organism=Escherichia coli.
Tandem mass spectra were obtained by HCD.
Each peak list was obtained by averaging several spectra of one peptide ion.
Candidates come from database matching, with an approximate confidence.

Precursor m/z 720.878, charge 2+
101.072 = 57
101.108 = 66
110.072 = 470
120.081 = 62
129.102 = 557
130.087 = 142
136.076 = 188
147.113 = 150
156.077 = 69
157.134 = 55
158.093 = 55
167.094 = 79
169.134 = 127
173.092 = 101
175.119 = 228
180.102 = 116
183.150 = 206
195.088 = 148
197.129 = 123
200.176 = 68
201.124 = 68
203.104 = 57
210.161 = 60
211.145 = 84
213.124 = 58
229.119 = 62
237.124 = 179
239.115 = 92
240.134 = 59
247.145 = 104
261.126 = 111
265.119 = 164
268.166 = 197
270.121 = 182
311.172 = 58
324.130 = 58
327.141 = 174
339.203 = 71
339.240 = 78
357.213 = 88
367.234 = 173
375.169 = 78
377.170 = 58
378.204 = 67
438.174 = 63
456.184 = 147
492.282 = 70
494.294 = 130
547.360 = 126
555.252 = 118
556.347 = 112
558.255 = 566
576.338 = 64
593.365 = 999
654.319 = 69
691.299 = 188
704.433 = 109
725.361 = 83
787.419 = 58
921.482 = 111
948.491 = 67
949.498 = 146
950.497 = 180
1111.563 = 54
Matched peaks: 270.121 = y2 | 327.141 = y3 | 456.184 = y4 | 555.252 = y5 | 654.319 = y6 | 725.361 = y7 | 921.482 = y9 | 357.213 = b3 | 438.174 = y4-H2O | 210.161 = b2-H2O | 211.145 = b2-NH3 | 339.203 = b3-H2O | 101.108 = a1 | 200.176 = a2 | 268.166 = int PVA | 324.130 = int EGH | 367.234 = int PVAV | 110.072 = Imm-H | 136.076 = Imm-Y
Interpretation: KVEYPVAVVEGHN
Reliability: 0.99
Modified residues: none; Monoisotopic mass: 1439.7409 Da; Explained intensity: 28%; Protein match: Molybdate-binding protein ModA (modA, P37329); Residues the ladder does not order: K1-E3, P5-V6, H12-N13